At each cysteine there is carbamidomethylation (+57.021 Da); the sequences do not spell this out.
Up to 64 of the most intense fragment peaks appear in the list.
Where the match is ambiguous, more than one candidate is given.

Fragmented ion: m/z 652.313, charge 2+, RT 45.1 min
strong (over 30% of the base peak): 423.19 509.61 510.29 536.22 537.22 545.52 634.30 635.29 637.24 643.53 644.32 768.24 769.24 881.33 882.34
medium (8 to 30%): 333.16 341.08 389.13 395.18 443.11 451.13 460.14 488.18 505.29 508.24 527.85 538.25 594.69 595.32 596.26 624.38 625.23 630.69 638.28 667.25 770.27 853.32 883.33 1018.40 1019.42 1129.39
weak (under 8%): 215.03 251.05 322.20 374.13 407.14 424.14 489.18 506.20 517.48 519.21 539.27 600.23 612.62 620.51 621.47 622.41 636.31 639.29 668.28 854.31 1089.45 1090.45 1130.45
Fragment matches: y3 +FER = 451.13, y4 +W = 637.24, y5 +M = 768.24, y6 +L = 881.33, y7 +H = 1018.40, y7²⁺ = 509.61, y8 +A = 1089.45, y8²⁺ = 545.52, y9²⁺ +V = 594.69, b2 +DV = 215.03, b4 +AH = 423.19, b5 +L = 536.22, b6 +M = 667.25, b7 +W = 853.32, b9 +FE = 1129.39, b5-NH3 = 519.21, a4 = 395.18, a5 = 508.24, precursor-H2O²⁺ = 643.53, b4 13C = 424.14, b6 13C = 668.28, y5 13C = 769.24, b7 13C = 854.31, y6 13C = 882.34, y7 13C = 1019.42, b9 13C = 1130.45
Shortlist:
1. DVAHLMWFER (very strong)
Monoisotopic mass: 1302.6179 Da | Backbone bonds with an ion: 8 of 9 | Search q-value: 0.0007 | Precursor neutral mass: 1302.611 Da | Residues the ladder does not order: F8-E9

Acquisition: Sample conditions: run type: standard; material: synthetic tryptic peptide pool. Acquisition details: instrument Orbitrap Fusion ETD, fragmentation CID. Fragment tolerance: 0.5 m/z. Source: synthetic peptides.